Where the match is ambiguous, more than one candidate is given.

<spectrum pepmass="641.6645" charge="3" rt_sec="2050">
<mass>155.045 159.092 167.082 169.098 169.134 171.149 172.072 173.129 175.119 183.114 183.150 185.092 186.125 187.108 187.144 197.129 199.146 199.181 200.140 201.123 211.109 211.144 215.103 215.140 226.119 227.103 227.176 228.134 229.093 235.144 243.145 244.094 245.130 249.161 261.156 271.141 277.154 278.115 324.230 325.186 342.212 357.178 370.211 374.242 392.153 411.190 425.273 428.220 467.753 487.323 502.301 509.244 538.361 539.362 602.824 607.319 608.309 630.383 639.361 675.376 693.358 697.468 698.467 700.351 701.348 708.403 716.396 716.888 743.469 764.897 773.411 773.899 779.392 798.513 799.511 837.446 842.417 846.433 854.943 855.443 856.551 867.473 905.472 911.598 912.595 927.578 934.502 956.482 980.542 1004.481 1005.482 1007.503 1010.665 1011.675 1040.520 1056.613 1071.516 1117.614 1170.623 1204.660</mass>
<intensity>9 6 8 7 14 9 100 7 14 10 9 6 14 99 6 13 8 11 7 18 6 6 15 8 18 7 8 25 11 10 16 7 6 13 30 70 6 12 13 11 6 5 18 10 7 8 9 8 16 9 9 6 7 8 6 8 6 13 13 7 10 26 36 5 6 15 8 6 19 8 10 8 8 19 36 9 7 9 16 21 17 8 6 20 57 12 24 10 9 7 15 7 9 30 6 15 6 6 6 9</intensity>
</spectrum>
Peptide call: DVYNNISHILDHGLANK (confident)
Mods: none
Molecular formula: C84H131N25O27
Monoisotopic mass: 1921.9646 Da
Error: +3.7 ppm
Cleavages seen: 10 of 16
Annotated peaks:
  261.16 y2
  502.30 y5
  639.36 y6
  867.47 y8
  980.54 y9
  1117.61 y10
  1204.66 y11
  602.82 y11²⁺
  716.40 y13²⁺
  773.41 y14²⁺
  854.94 y15²⁺
  215.10 b2
  243.15 y2-H2O
  764.90 y14-NH3²⁺
  846.43 y15-NH3²⁺
  187.11 a2
  855.44 y15²⁺ M+1
Looks chimeric with: GNVVITPILINK (2+), giving b2 172.07, b3 271.14, b4 370.21, y3 374.24, y4 487.32, y7 798.51, y8 911.60, y9 1010.67

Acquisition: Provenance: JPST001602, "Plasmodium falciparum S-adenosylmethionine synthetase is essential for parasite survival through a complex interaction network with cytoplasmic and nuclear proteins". Sample details: organism: Plasmodium falciparum; strain: NF54; extract: streptavidin pull-down of biotinylated proteins; method: nanoLC-MS/MS Orbitrap Exploris 480 DDA positive mode. Cleaved with trypsin. Dissociation method: HCD.